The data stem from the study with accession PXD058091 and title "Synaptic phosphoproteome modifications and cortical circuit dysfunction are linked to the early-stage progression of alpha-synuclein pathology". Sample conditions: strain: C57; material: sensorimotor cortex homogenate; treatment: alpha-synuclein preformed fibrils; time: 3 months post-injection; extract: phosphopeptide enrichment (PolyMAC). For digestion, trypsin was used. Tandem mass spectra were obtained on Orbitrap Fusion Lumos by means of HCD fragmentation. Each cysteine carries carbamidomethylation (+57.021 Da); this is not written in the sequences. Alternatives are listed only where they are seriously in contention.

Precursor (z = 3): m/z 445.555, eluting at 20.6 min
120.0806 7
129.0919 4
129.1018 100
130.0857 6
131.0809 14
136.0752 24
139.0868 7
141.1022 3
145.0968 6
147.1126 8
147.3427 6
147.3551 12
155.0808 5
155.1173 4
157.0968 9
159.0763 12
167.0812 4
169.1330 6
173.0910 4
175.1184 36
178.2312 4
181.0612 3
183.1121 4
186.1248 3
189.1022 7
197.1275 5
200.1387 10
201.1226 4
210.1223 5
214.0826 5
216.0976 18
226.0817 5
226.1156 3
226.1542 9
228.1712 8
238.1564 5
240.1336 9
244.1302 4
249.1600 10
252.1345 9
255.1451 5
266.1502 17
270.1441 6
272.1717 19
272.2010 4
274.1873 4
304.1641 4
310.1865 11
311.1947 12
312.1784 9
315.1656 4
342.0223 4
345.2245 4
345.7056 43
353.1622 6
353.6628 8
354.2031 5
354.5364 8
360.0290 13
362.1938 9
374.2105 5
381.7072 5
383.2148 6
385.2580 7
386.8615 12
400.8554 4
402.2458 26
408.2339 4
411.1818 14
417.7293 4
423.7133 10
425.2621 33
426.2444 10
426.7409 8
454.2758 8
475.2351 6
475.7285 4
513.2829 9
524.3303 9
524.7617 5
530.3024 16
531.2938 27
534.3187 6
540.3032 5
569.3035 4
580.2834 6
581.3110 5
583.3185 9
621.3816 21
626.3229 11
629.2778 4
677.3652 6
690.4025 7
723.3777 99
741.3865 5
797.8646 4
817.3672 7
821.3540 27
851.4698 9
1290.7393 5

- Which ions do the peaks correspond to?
  723.3777 y7-H3PO4
175.1184 y1
821.3540 y7
272.1717 y2
131.0809 a2
411.1818 y7++
159.0763 b2
626.3229 y6-H3PO4
426.2444 y8-H3PO4++
362.1938 y7-H3PO4++
583.3185 y11-H3PO4++
851.4698 y8-H3PO4
454.2758 y4-H3PO4
385.2580 y3
475.2351 y8++
580.2834 y10-NH3++
255.1451 y2-NH3
524.7617 y9++
569.3035 y5-H3PO4
315.1656 int(SQV)

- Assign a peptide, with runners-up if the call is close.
  ASQVKPGDS[+79.9663]LPR (prob. 99%)

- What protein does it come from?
  Alpha-2A adrenergic receptor (Adra2a, Q01338), residues 338 to 349.

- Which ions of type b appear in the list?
  b2.

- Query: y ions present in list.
  y1, y2, y3, y7, y8 and y9.